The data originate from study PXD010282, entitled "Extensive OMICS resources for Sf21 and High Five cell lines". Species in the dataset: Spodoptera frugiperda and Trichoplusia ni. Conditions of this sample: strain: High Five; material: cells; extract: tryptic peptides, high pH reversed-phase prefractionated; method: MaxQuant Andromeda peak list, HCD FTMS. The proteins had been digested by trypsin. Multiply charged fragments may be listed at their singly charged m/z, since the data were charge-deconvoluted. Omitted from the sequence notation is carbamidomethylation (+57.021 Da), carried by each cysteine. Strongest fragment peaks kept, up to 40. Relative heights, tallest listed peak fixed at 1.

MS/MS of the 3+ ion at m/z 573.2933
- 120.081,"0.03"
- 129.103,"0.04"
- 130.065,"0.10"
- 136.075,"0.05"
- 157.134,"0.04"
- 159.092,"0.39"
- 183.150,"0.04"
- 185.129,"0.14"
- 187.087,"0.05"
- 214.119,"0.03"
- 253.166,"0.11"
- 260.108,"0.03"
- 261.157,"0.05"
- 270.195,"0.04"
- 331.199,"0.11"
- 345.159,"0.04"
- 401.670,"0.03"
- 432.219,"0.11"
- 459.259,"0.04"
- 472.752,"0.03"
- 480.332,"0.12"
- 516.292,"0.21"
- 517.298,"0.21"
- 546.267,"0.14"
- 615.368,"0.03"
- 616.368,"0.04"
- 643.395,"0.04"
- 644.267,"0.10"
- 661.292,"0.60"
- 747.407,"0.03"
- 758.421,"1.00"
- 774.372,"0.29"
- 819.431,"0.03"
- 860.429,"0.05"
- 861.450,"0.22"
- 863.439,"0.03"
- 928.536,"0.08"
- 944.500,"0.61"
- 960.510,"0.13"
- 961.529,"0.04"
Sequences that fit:
* LRPIYDWLDNGNNK (99%)
Mods: none | Precursor mass error: -0.2 ppm | Intensity explained: 68% | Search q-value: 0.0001 | Source protein: N-terminal acetyltransferase B complex subunit MDM20 homolog (LOC113502879, A0A7E5WIA1) | Protein positions: 18-31 | Measured neutral mass: 1716.858 Da | Order not fixed by the main ion series: L1-R2, P3-I4, G11-N12, N13-K14
Assigned peaks: y2 +NK (261.16) | y4 +GN (432.22) | y5 +N (546.27) | y6 +D (661.29) | y7 +L (774.37) | b2 +LR (270.20) | b4 +PI (480.33) | b5 +Y (643.40) | b6 +D (758.42) | b7 +W (944.50) | b7++ (472.75) | y1-H2O (129.10) | y6-NH3 (644.27) | b2-NH3 (253.17) | immonium Y (136.08) | immonium W (159.09)